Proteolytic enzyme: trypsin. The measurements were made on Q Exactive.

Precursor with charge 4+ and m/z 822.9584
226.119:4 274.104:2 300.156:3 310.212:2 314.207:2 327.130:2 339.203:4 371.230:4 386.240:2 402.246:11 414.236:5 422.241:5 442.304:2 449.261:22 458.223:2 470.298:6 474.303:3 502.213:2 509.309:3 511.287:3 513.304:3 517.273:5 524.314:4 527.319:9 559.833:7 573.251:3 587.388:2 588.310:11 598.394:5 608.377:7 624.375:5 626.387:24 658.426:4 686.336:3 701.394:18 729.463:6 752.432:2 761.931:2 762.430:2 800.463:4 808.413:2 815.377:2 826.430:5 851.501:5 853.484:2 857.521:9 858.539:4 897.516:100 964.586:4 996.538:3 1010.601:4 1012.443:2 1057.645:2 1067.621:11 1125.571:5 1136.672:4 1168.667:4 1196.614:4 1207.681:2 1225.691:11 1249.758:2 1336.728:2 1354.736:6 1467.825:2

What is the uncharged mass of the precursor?
It comes to 3287.804 Da, via (m/z − 1.00728) × 4.

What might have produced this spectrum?
IVTGVGVPQITAISDAVEALEGTGIPVIADGGIR
Match confidence: secure

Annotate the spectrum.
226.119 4 internal PQ
274.104 2 internal SDA
300.156 3 internal AVE
310.212 2 internal IPV
314.207 2 b3
327.130 2 ?
339.203 4 internal PQI
371.230 4 b4
386.240 2 ?
402.246 11 y4
414.236 5 internal QITA
422.241 5 ?
442.304 2 a5
449.261 22 y9 2+
458.223 2 ?
470.298 6 b5
474.303 3 ?
502.213 2 ?
509.309 3 b6-H2O
511.287 3 internal PQITA
513.304 3 ?
517.273 5 y5
524.314 4 ?
527.319 9 b6
559.833 7 ?
573.251 3 ?
587.388 2 ?
588.310 11 y6
598.394 5 a7
608.377 7 b7-H2O
624.375 5 internal PQITAI
626.387 24 b7
658.426 4 ?
686.336 3 ?
701.394 18 y7
729.463 6 ?
752.432 2 ?
761.931 2 ?
762.430 2 ?
800.463 4 y8
808.413 2 ?
815.377 2 ?
826.430 5 ?
851.501 5 b9
853.484 2 ?
857.521 9 ?
858.539 4 ?
897.516 100 y9
964.586 4 b10
996.538 3 ?
1010.601 4 y10
1012.443 2 ?
1057.645 2 ?
1067.621 11 y11
1125.571 5 ?
1136.672 4 b12
1168.667 4 y12
1196.614 4 ?
1207.681 2 y13-H2O
1225.691 11 y13
1249.758 2 b13
1336.728 2 y14-H2O
1354.736 6 y14
1467.825 2 y15
Probable co-eluting peptide: LTYTGSLGEVMQESIQAALTVVR [z=3] - 474.303 -> y4; 587.388 -> y5; 658.426 -> y6; 729.463 -> y7; 857.521 -> y8; 1057.645 -> y10